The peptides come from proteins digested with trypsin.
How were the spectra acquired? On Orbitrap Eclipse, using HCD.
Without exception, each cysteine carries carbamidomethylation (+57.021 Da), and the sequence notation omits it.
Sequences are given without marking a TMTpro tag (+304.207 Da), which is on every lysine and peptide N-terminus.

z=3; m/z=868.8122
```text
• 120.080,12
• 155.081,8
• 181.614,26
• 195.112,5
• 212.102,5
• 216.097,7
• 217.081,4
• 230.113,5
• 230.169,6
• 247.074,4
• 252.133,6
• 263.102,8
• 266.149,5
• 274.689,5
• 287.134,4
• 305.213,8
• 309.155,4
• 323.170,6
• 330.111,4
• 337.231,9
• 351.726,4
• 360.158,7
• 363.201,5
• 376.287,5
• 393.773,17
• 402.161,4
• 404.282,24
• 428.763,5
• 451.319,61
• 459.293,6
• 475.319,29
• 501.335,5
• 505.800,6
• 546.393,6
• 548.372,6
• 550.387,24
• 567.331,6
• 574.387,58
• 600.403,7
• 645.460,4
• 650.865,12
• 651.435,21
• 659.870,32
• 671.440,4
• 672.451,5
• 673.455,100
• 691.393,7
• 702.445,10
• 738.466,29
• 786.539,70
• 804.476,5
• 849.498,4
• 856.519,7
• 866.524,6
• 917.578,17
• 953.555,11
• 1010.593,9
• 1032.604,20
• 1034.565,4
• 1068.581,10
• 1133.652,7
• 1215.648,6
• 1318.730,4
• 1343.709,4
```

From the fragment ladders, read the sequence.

The precursor sits at m/z 868.8122 with charge 3+, so the neutral mass is 2603.415 Da.

Start at 19.018 (water plus a proton) and follow the y series from the C-terminus:
y1 451.319: +432.301 = K(+304.21)
y2 550.387: +99.068 = V
y3 651.435: +101.048 = T
y4 738.466: +87.031 = S
y5 866.524: +128.058 = Q
y6 953.555: +87.031 = S
y7 1068.581: +115.026 = D
y8 1215.648: +147.067 = F
y? 1343.709: +128.061 = a mass that would fit Q, or A + G
Between the last y ion and the whole peptide (MH+): 1260.71 = an unread stretch

From a start of one proton (1.007), the b ions read from the N-terminal end:
b1 404.282: +403.275 = V with the terminal +304.21
b2 475.319: +71.037 = A
b3 574.387: +99.068 = V
b4 673.455: +99.068 = V
b5 786.539: +113.084 = L/I
b6 917.578: +131.039 = M
b7 1032.604: +115.026 = D
b8 1133.652: +101.048 = T
b10 1318.730: +185.078 = a mass that would fit A + N, or G + Q

Between the cleavages of b 1133.652 and y 1343.709, by the precursor mass: 128.07 = Q
Between the cleavages of b 1318.730 and y 1343.709, by the precursor mass: 57.01 = G
Between the cleavages of b 1318.730 and y 1215.648, by the precursor mass: 71.05 = A

VAVVLMDTQGAFDSQSTVK matches; calculated mass 2603.413 Da. Note that the steps do not separate L from I.

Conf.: confident
Annotated peaks: 120.080 Imm-F, 212.102 TQ-H2O internal, 216.097 SQ internal, 217.081 DT internal, 230.113 TQ internal, 247.074 MD internal, 263.102 FD internal, 287.134 TQG internal, 305.213 cleaved tag, 360.158 LMD internal, 376.287 a1, 402.161 DTQG internal, 404.282 b1, 451.319 y1, 475.319 b2, 546.393 a3, 550.387 y2, 574.387 b3, 645.460 a4, 651.435 y3, 673.455 b4, 738.466 y4, 786.539 b5, 849.498 y5-NH3, 866.524 y5, 917.578 b6, 953.555 y6, 1032.604 b7, 1068.581 y7, 1133.652 b8, 1215.648 y8, 1318.730 b10, 1343.709 y10